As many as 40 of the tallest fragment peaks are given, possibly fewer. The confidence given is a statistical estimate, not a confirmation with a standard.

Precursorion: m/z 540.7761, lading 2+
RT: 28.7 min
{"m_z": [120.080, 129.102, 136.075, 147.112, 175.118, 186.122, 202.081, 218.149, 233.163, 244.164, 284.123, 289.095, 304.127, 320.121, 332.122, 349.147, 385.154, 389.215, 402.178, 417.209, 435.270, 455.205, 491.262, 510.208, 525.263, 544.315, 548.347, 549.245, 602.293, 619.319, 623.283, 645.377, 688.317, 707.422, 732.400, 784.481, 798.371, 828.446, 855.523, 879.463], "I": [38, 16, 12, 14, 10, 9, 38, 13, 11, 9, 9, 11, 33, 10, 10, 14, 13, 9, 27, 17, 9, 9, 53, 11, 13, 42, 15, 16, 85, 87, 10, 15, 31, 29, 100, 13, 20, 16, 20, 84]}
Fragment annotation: 147.112 is y1 +K, 218.149 is y2 +A, 491.262 is y4 +C(+57.02)I, 619.319 is y5 +Q, 732.400 is y6 +L, 879.463 is y7 +F, 202.081 is b2 +SN, 349.147 is b3 +F, 129.102 is y1-H2O, 602.293 is y5-NH3, 332.122 is b3-NH3, 289.095 is int QC(+57.02), 389.215 is int FLQ, 402.178 is int LQC(+57.02), 549.245 is int FLQC(+57.02), 120.080 is imm(F)
Candidates, best first:
  SNFLQC(+57.02)IAK, probability 99%
Mods: carbamidomethylation on C6 | Chemical formula: C47H77N13O14S | Monoisotopic mass: 1079.5434 Da | Mass error: -5.3 ppm | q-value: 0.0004 | From protein: ABC transporter domain-containing protein (PPAR00522_LOCUS490, A0A7S0UP19) | Location: 99-107 | Residues whose order the peaks leave open: S1-N2, C6-I7

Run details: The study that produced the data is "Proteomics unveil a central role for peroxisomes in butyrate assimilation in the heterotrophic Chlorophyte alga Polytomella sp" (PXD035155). The sample was sourced from Polytomella sp. SAG 198.80. Peptides were produced with trypsin as the protease. MS instrument: Q Exactive HF.